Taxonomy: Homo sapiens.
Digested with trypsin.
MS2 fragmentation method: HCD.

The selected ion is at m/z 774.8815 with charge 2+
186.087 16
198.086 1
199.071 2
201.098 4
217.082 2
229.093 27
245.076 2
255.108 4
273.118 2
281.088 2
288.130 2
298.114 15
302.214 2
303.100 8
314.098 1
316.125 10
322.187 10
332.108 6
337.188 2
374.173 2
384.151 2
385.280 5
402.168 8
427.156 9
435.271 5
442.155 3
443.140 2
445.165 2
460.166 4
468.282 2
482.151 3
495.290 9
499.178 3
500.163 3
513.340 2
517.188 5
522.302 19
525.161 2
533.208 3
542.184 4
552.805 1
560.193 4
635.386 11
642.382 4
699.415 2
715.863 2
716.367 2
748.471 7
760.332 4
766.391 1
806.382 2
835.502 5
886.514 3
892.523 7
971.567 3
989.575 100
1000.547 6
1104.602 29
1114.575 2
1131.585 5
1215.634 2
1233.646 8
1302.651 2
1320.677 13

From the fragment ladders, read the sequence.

The precursor, m/z 774.8815 with charge state 2+, has neutral mass 1547.748 Da.

The y series is read from the C-terminus and starts from water plus a proton (19.018):
y2 322.187: +303.169 = a gap, perhaps F + R
y3 435.271: +113.084 = L/I
y4 522.302: +87.031 = S
y5 635.386: +113.084 = L/I
y6 748.471: +113.085 = L/I
y7 835.502: +87.031 = S
y8 892.523: +57.021 = G
y9 989.575: +97.052 = P
y10 1104.602: +115.027 = D
y11 1233.646: +129.044 = E
y12 1320.677: +87.031 = S
Spacing between the final y ion and MH+: 228.08 = a gap, perhaps M + P, or N + N

b ladder as read from the N-terminus, with a proton (1.007) as the base:
b2 229.093: +228.086 = a gap, perhaps M + P, or N + N
b3 316.125: +87.032 = S
b4 445.165: +129.040 = E
b5 560.193: +115.028 = D

Result: <228.086>SEDPGSLLSL<303.169>, incomplete where a mass is shown. Any L could be I.

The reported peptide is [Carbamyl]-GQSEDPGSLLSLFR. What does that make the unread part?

228.086 = [Carbamyl]-GQ (calculated 228.086)
303.169 = FR (calculated 303.170)
Peptide mass: 1547.758 Da (calculated).

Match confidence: 99%
Ions assigned:
199.07 → int. SE-H2O
201.10 → a2
217.08 → int. SE
229.09 → b2
245.08 → int. ED
288.13 → a3
298.11 → b3-H2O
314.10 → int. SED-H2O
316.13 → b3
322.19 → y2
332.11 → int. SED
427.16 → b4-H2O
435.27 → y3
445.17 → b4
460.17 → int. QSED
468.28 → int. PGSLL
495.29 → y9++
522.30 → y4
542.18 → b5-H2O
552.81 → y10++
560.19 → b5
635.39 → y5
715.86 → y13-H2O++
716.37 → y13-H2O++ M+1
748.47 → y6
835.50 → y7
892.52 → y8
971.57 → y9-H2O
989.58 → y9
1104.60 → y10
1215.63 → y11-H2O
1233.65 → y11
1320.68 → y12